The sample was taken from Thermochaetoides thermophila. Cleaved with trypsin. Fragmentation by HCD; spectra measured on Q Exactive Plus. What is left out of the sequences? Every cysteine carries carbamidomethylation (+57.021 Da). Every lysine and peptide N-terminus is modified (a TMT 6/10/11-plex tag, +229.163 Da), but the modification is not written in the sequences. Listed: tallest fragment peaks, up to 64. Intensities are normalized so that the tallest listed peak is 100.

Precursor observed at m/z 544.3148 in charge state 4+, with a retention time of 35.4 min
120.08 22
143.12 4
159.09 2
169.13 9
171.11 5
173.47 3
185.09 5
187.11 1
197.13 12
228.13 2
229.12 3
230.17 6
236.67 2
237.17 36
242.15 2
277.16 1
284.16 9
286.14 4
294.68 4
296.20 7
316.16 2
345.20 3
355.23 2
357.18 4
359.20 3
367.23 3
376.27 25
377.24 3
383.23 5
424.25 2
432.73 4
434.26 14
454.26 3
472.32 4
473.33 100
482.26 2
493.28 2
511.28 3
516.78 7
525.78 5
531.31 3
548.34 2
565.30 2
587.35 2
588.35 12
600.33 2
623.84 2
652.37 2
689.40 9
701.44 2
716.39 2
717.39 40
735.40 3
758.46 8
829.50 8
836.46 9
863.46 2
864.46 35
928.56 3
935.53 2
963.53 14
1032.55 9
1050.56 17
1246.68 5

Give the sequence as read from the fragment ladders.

For the precursor at m/z 544.3148 in charge state 4+, the neutral mass is 2173.230 Da.

Stepping through the y ions from the C-terminus, beginning from water plus a proton (19.018):
y1 376.27: +357.25 = K(+229.16)
y2 473.33: +97.06 = P
y3 588.35: +115.02 = D
y4 701.44: +113.09 = L/I
y5 758.46: +57.02 = G
y6 829.50: +71.04 = A
y7 928.56: +99.06 = V
From the last y ion to the whole peptide (MH+): 1245.68 = an unresolved gap

From a start of one proton (1.007), the b ions read from the N-terminal end:
b1 377.24: +376.23 = F with the terminal +229.16
b2 434.26: +57.02 = G
b3 531.31: +97.05 = P
b4 717.39: +186.08 = W
b5 864.46: +147.07 = F
b6 963.53: +99.07 = V
b7 1050.56: +87.03 = S
b9 1246.68: +196.12 = tentatively P + V, order unknown

Result: FGPWFVS{196.12}VAGLDPK, incomplete where a mass is shown. I and L are not distinguished.

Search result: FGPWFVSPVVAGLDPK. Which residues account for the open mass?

PV accounts for the 196.12 gap (calc. 196.121).
The peptide's calculated mass is 2173.234 Da.

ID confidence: secure
Labelled peaks: 376.27 -> y1, 473.33 -> y2, 237.17 -> y2(2+), 588.35 -> y3, 294.68 -> y3(2+), 701.44 -> y4, 758.46 -> y5, 829.50 -> y6, 928.56 -> y7, 377.24 -> b1, 434.26 -> b2, 531.31 -> b3, 717.39 -> b4, 864.46 -> b5, 963.53 -> b6, 1050.56 -> b7, 1246.68 -> b9, 1032.55 -> b7-H2O, 689.40 -> a4, 836.46 -> a5, 935.53 -> a6, 143.12 -> int(VA-CO), 169.13 -> int(PV-CO), 171.11 -> int(VA), 185.09 -> int(SP), 187.11 -> int(VS), 197.13 -> int(PV), 228.13 -> int(VAG), 229.12 -> int(LD), 242.15 -> int(AGL), 284.16 -> int(VSP), 286.14 -> int(GLD), 296.20 -> int(PVV), 357.18 -> int(AGLD), 367.23 -> int(PVVA), 383.23 -> int(VSPV), 424.25 -> int(PVVAG), 120.08 -> F immonium, 159.09 -> W immonium, 230.17 -> tag ion